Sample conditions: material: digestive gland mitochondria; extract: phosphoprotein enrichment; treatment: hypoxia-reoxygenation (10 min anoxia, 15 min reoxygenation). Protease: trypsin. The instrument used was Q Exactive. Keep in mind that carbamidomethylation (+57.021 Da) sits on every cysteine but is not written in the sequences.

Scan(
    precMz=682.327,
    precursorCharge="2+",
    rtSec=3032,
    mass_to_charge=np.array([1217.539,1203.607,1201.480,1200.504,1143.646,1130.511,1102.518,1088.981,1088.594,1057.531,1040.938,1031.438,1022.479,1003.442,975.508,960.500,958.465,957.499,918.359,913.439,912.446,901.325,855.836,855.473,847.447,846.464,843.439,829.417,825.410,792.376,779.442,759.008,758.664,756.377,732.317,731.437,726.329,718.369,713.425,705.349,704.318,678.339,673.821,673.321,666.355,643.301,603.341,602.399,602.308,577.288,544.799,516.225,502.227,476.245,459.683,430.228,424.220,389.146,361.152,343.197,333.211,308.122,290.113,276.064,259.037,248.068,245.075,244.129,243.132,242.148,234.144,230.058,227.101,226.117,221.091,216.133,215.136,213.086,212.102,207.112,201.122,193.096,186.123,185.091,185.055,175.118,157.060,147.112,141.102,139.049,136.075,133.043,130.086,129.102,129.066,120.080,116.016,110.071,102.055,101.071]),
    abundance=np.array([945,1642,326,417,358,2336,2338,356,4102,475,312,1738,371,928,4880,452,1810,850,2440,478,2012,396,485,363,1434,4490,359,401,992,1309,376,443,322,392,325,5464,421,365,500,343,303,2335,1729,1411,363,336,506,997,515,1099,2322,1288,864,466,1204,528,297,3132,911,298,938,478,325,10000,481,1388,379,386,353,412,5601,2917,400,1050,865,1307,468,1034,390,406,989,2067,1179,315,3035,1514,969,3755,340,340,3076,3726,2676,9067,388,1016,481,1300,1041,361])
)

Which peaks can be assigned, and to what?
ion	m/z
imm E	102.055
y1-H2O	129.102
y1-NH3	130.086
a1	133.043
y1	147.112
internal-LE-CO	215.136
y2-H2O	216.133
y2	234.144
internal-LE	243.132
internal-ED	245.075
a2	248.068
b2	276.064
y3	333.211
a3	361.152
b3	389.146
b7 2+	459.683
b8 2+	516.225
y9 2+	544.799
y10 2+	602.308
y5	602.399
precursor-H2O 2+	673.321
precursor-NH3 2+	673.821
y6-H2O	713.425
y6	731.437
y7	846.464
b7-NH3	901.325
b7	918.359
y8-H2O	957.499
y8	975.508
a8	1003.442
b8	1031.438
y9	1088.594
a9	1102.518
b9	1130.511
b10-NH3	1200.504
y10	1203.607
b10	1217.539

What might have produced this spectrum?
#1 CDLEDERIVSK - 99%